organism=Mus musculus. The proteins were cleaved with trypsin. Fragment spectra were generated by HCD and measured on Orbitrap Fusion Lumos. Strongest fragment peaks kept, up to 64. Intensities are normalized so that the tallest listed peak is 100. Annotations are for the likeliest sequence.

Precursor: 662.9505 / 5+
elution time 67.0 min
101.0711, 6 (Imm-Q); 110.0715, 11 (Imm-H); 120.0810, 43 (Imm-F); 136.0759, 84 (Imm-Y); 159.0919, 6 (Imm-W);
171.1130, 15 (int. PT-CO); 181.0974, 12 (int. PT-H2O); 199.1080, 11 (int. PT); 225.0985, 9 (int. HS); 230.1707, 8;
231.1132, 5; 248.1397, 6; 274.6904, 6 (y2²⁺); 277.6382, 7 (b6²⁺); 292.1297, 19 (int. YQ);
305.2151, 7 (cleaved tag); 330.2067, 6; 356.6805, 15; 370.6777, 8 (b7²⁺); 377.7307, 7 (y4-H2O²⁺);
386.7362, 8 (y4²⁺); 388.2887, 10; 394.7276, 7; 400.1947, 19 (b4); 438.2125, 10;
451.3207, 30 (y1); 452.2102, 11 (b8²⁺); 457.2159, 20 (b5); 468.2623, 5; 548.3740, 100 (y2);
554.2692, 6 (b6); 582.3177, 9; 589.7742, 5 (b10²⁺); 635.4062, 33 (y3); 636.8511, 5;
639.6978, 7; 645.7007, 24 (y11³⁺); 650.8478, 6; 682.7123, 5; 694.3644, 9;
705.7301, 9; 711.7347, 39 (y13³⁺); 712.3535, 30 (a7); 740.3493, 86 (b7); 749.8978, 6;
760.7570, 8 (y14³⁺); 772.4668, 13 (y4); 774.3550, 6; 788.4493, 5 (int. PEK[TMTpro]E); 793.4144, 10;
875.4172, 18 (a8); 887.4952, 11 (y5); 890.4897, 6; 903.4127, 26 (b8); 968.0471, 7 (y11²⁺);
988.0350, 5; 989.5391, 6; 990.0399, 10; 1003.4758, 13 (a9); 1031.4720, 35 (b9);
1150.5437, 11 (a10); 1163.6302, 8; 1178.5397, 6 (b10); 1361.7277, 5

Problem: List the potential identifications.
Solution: {"ARGDGPWYQFPTPEK[TMTpro]EFIDHSPK[TMTpro]": "99%"}